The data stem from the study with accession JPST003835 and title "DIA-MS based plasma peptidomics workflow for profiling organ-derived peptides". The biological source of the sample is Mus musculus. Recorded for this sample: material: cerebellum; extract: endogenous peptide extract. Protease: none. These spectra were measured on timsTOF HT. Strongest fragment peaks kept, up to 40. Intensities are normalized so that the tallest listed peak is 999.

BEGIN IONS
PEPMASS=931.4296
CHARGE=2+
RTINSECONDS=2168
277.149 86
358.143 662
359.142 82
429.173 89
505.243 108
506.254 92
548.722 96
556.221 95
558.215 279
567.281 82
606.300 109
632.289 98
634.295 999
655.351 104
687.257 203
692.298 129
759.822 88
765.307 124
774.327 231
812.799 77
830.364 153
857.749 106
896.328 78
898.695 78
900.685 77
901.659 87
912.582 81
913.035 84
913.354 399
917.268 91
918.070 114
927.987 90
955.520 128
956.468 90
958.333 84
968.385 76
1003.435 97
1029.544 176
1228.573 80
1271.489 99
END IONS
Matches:
#1 LYPMEPEEEANGGEILA [uncertain, 60%]
#2 something unlisted [uncertain, 40%]
Measured neutral mass: 1860.845 Da
Assignments:
int PME 358.143
b4 505.243
int PEEEA 556.221
a5 606.300
b5 634.295
y7-H2O 655.351
y12 1228.573